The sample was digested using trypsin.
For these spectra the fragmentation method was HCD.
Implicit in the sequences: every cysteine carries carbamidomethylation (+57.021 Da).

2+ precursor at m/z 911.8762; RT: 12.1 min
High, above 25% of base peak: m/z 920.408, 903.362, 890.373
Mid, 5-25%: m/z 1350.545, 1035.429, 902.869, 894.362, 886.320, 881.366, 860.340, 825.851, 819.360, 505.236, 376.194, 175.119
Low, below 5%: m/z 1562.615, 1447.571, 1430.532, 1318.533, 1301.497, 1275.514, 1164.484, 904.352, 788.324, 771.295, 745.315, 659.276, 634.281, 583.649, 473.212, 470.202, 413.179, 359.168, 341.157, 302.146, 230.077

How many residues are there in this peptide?
Its length is 17 residues.

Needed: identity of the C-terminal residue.
Arginine, symbol R.

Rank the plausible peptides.
[+43.0058]-EGSRGEEDTGQEEGGSR [99%]

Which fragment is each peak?
ion	m/z
y1	175.119
y4	376.194
y5	505.236
y6	634.281
y8	819.360
y9	920.408
y10	1035.429
y11	1164.484
y13	1350.545
y16++	825.851
b2	230.077
b4	473.212
b6	659.276
b7	788.324
b8	903.362
b12	1318.533
b13	1447.571
y3-NH3	302.146
y4-NH3	359.168
y7-NH3	745.315
y12-H2O	1275.514
b7-NH3	771.295
b8-NH3	886.320
b12-NH3	1301.497
b13-NH3	1430.532
precursor-H2O++	902.869

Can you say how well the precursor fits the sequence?
The computed m/z is 911.8753; the error is therefore +0.9 ppm.

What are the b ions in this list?
b2, b4, b6, b7, b8, b12 and b13.

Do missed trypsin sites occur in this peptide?
1, located after R4.

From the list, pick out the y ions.
y1, y4, y5, y6, y8, y9, y10, y11, y13 and y16.